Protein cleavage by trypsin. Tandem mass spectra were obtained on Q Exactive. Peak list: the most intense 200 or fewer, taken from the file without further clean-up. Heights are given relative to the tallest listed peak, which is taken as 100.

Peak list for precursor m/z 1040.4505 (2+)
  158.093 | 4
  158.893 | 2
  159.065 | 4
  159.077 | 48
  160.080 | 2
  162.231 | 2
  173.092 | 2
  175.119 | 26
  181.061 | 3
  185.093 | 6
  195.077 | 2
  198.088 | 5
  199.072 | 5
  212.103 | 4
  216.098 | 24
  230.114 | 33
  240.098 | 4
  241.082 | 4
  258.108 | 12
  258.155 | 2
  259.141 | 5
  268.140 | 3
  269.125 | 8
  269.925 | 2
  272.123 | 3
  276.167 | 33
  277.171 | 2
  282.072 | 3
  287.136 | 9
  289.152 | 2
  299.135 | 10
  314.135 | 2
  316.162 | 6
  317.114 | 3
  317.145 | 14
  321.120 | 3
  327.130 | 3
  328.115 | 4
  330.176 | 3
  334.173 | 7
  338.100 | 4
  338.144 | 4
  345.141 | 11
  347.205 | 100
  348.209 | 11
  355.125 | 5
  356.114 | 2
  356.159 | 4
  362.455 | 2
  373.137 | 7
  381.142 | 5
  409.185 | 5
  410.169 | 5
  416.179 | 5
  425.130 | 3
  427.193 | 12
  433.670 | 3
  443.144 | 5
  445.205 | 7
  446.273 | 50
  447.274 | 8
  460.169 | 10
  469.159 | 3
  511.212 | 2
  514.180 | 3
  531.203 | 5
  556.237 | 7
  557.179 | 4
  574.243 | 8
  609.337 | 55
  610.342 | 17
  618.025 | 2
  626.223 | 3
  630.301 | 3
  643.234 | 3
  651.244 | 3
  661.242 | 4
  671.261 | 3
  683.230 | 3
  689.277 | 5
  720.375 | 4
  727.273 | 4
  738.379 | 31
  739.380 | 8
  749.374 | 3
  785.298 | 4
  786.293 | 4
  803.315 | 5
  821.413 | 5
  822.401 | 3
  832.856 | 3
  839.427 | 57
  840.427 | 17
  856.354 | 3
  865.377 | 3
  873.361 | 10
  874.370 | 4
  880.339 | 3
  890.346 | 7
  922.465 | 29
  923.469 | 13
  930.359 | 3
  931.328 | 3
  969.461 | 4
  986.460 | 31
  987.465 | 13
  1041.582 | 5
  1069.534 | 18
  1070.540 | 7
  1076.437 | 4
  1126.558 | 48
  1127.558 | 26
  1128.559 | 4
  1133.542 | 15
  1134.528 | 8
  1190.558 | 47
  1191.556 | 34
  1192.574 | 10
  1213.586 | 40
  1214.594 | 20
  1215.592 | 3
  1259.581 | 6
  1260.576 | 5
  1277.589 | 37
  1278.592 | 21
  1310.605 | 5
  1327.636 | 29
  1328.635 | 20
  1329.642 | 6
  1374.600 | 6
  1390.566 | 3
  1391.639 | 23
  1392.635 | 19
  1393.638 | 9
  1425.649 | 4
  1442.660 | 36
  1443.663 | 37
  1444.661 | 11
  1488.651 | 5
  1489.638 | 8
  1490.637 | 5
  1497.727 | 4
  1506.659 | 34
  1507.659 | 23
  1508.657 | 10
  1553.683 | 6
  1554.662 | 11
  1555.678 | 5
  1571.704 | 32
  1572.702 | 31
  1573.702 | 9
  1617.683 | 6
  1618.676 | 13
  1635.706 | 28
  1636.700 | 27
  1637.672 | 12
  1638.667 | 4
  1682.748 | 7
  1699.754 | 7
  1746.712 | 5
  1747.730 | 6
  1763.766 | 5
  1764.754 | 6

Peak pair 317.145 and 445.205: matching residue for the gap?
The step is 128.060; glutamine (Q) has residue mass 128.059 and matches it.

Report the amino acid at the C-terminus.
Arginine, R.

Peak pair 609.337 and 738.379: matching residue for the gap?
A residue mass of 129.043, that of glutamate (E), matches the observed gap of 129.042.

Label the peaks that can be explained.
175.12 y1+ | 276.17 y2+ | 347.21 y3+ | 446.27 y4+ | 609.34 y5+ | 738.38 y6+ | 839.43 y7+ | 986.46 y8+ | 1133.54 y9+ | 1190.56 y10+ | 1277.59 y11+ | 1391.64 y12+ | 1506.66 y13+ | 1635.71 y14+ | 1763.77 y15+ | 159.08 b2+ | 230.11 b3+ | 317.15 b4+ | 445.21 b5+ | 574.24 b6+ | 689.28 b7+ | 803.32 b8+ | 890.35 b9+ | 158.09 y1-NH3+ | 258.16 y2-H2O+ | 259.14 y2-NH3+ | 330.18 y3-NH3+ | 720.38 y6-H2O+ | 821.41 y7-H2O+ | 822.40 y7-NH3+ | 922.47 y8-CH4SO+ | 1069.53 y9-CH4SO+ | 1126.56 y10-CH4SO+ | 1213.59 y11-CH4SO+ | 1259.58 y11-H2O+ | 1327.64 y12-CH4SO+ | 1374.60 y12-NH3+ | 1442.66 y13-CH4SO+ | 1488.65 y13-H2O+ | 1489.64 y13-NH3+ | 1571.70 y14-CH4SO+ | 1617.68 y14-H2O+ | 1618.68 y14-NH3+ | 1699.75 y15-CH4SO+ | 1746.71 y15-NH3+ | 212.10 b3-H2O+ | 299.14 b4-H2O+ | 427.19 b5-H2O+ | 556.24 b6-H2O+ | 671.26 b7-H2O+ | 786.29 b8-NH3+ | 1076.44 b11-H2O+ | 289.15 a4+ | 173.09 internal AT | 198.09 internal SQ-H2O | 216.10 internal SQ | 240.10 internal QE-H2O | 258.11 internal QE | 269.13 internal ASQ-H2O | 287.14 internal ASQ | 327.13 internal SQE-H2O | 345.14 internal SQE | 355.13 internal QED-H2O | 373.14 internal QED | 416.18 internal ASQE | 460.17 internal SQED | 160.08 b2+ iso1 | 277.17 y2+ iso1 | 348.21 y3+ iso1 | 447.27 y4+ iso1 | 610.34 y5+ iso1 | 739.38 y6+ iso1 | 840.43 y7+ iso1 | 923.47 y8-CH4SO+ iso1 | 987.47 y8+ iso1 | 1070.54 y9-CH4SO+ iso1 | 1127.56 y10-CH4SO+ iso1 | 1128.56 y10-CH4SO+ iso2 | 1191.56 y10+ iso1 | 1214.59 y11-CH4SO+ iso1 | 1215.59 y11-CH4SO+ iso2 | 1260.58 y11-H2O+ iso1 | 1278.59 y11+ iso1 | 1328.64 y12-CH4SO+ iso1 | 1329.64 y12-CH4SO+ iso2 | 1392.64 y12+ iso1 | 1393.64 y12+ iso2 | 1443.66 y13-CH4SO+ iso1 | 1444.66 y13-CH4SO+ iso2 | 1490.64 y13-NH3+ iso1 | 1507.66 y13+ iso1 | 1508.66 y13+ iso2 | 1572.70 y14-CH4SO+ iso1 | 1573.70 y14-CH4SO+ iso2 | 1636.70 y14+ iso1 | 1747.73 y15-NH3+ iso1

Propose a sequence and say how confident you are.
SAASQEDNSGFM[Oxidation]TEYVATR (99%)

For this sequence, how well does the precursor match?
Since the calculated m/z is 1040.4498, the error works out to +0.6 ppm.

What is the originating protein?
Mitogen-activated protein kinase (pmk1, Q8X1A2, Gibberella zeae), residues 171 to 189 (not unique: other genes encoding it, 1).

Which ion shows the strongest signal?
m/z 347.205 = y3+; the last 3 residues (ATR), charge 1+.